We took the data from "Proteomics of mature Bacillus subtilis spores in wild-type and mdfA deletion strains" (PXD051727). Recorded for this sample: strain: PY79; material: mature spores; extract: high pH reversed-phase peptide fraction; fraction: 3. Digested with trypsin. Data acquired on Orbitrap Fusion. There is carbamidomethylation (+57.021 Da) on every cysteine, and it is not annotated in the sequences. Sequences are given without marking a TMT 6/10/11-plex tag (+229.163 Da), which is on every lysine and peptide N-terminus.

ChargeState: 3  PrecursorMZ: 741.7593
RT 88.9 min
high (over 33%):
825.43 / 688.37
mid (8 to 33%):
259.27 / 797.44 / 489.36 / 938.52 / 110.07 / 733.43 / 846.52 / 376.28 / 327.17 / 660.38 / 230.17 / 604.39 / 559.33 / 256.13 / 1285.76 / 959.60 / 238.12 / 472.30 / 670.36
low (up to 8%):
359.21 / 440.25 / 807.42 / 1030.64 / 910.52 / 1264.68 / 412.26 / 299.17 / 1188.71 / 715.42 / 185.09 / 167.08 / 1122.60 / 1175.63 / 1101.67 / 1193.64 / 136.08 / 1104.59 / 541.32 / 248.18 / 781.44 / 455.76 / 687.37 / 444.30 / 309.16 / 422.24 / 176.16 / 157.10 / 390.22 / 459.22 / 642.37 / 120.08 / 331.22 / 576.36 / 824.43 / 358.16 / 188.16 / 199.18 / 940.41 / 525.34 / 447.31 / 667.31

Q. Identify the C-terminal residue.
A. It is lysine (K).

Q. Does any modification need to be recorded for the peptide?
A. Modifications to report: none.

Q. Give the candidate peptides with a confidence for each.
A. EISEHIPSAALIEDIK
Certainty: near certain, 99%

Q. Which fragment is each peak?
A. [(110.07, "immonium H"), (157.10, "int(PS-CO)"), (167.08, "int(PS-H2O)"), (185.09, "int(PS)"), (230.17, "cleaved tag"), (238.12, "int(PSA-H2O)"), (256.13, "int(PSA)"), (327.17, "int(PSAA)"), (331.22, "a1"), (358.16, "int(IED)"), (359.21, "b1"), (376.28, "y1"), (440.25, "int(PSAAL)"), (444.30, "a2"), (472.30, "b2"), (489.36, "y2"), (541.32, "b3-H2O"), (559.33, "b3"), (604.39, "y3"), (660.38, "a4"), (670.36, "b4-H2O"), (688.37, "b4"), (715.42, "y4-H2O"), (733.43, "y4"), (797.44, "a5"), (807.42, "b5-H2O"), (825.43, "b5"), (846.52, "y5"), (910.52, "a6"), (938.52, "b6"), (959.60, "y6"), (1030.64, "y7"), (1101.67, "y8"), (1104.59, "b8-H2O"), (1122.60, "b8"), (1175.63, "b9-H2O"), (1188.71, "y9"), (1193.64, "b9"), (1264.68, "b10"), (1285.76, "y10")]

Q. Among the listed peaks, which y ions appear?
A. y1, y2, y3, y4, y5, y6, y7, y8, y9 and y10.

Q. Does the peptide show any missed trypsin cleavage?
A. No.

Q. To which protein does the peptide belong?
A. Small ribosomal subunit protein uS9 (rpsI, P21470), residues 34 to 49.